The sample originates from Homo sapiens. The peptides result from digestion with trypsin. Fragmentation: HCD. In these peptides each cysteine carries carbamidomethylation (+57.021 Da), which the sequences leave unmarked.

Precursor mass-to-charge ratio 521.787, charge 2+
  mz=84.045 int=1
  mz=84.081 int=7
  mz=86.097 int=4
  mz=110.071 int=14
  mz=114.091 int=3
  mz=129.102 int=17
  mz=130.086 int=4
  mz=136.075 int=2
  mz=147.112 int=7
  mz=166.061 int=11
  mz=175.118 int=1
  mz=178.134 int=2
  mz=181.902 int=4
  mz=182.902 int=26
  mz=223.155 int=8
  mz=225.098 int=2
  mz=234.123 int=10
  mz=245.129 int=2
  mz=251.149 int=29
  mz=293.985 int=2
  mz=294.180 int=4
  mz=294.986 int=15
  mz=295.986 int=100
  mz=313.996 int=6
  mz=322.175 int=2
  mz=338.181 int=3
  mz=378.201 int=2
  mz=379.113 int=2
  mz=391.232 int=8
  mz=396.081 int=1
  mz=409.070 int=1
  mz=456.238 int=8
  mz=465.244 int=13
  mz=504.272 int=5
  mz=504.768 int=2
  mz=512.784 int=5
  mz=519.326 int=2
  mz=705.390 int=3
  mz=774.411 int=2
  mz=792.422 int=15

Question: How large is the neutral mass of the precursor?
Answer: By the relation M = (m/z − 1.00728) × 2, M is 1041.559 Da.

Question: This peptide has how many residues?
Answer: Number of residues: 9.

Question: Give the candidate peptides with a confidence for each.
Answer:
  LHSGEKPFK	0.98

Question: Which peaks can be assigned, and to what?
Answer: 84.045 imm(E-H2O), 84.081 imm(K-NH3), 86.097 imm(L/I), 110.071 imm(H), 129.102 y1-H2O, 130.086 y1-NH3, 147.112 y1, 223.155 a2, 251.149 b2, 294.180 y2, 338.181 b3, 391.232 y3, 456.238 y8-H2O 2+, 465.244 y8 2+, 512.784 precursor-H2O 2+, 519.326 y4, 705.390 y6, 774.411 y7-H2O, 792.422 y7

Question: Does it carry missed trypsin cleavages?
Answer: It has none.

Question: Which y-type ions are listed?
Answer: y1, y2, y3, y4, y6, y7 and y8.

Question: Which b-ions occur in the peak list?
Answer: b2 and b3.